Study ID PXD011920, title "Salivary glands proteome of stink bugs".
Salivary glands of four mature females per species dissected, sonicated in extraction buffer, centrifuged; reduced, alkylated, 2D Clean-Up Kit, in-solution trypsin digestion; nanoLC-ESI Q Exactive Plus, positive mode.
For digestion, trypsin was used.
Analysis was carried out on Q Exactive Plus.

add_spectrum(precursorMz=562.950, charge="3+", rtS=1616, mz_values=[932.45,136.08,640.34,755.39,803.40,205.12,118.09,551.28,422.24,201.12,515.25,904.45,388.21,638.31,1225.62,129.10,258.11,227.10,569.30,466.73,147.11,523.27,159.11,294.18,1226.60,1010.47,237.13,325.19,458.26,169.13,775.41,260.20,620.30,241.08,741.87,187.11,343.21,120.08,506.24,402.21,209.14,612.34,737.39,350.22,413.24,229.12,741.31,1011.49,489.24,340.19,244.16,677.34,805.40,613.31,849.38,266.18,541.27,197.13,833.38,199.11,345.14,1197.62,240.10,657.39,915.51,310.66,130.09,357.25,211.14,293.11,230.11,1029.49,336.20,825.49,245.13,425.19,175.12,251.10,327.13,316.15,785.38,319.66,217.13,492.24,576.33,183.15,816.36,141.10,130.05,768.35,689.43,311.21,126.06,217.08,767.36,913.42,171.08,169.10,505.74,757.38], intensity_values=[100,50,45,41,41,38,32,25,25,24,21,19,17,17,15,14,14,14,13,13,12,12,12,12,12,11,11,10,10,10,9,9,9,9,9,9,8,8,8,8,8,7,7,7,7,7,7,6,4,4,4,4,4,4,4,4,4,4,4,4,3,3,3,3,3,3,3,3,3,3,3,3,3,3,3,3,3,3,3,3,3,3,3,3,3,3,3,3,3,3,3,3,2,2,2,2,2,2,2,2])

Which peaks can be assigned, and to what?
118.09 = y1 | 136.08 = imm(Y) | 159.11 = a2 | 169.10 = b2-H2O | 169.13 = int(PV-CO) | 187.11 = b2 | 197.13 = int(PV) | 199.11 = int(PE-CO) | 205.12 = y2 | 217.08 = int(ES) | 227.10 = int(PE) | 230.11 = int(QE-CO) | 240.10 = int(QE-H2O) | 258.11 = int(QE) | 293.11 = int(YE) | 294.18 = int(PPV) | 316.15 = y3-H2O | 325.19 = int(PVQ) | 327.13 = int(QES-H2O) | 343.21 = b3 | 345.14 = int(QES) | 402.21 = b7²⁺ | 422.24 = int(PPVQ) | 466.73 = b8²⁺ | 506.24 = b9-H2O²⁺ | 515.25 = b9²⁺ | 551.28 = int(PPVQE) | 569.30 = b5 | 612.34 = a6 | 613.31 = b11²⁺ | 638.31 = int(PPVQES) | 640.34 = b6 | 677.34 = b12²⁺ | 737.39 = y7-H2O | 741.87 = b13²⁺ | 755.39 = y7 | 775.41 = a7 | 785.38 = b14²⁺ | 803.40 = b7 | 904.45 = a8 | 932.45 = b8 | 1011.49 = b9-H2O | 1029.49 = b9 | 1197.62 = a11 | 1225.62 = b11

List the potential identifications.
{"VSRPEAYEPPVQESV": "near certain"}

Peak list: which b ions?
b2, b3, b5, b6, b7, b8, b9, b11, b12, b13 and b14.

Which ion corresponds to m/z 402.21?
m/z 402.21 corresponds to b7²⁺, i.e. the first 7 residues (VSRPEAY), charge 2+.

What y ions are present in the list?
y1, y2 and y7.

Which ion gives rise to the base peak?
For m/z 932.45, the assignment is b8: the first 8 residues (VSRPEAYE), charge 1+.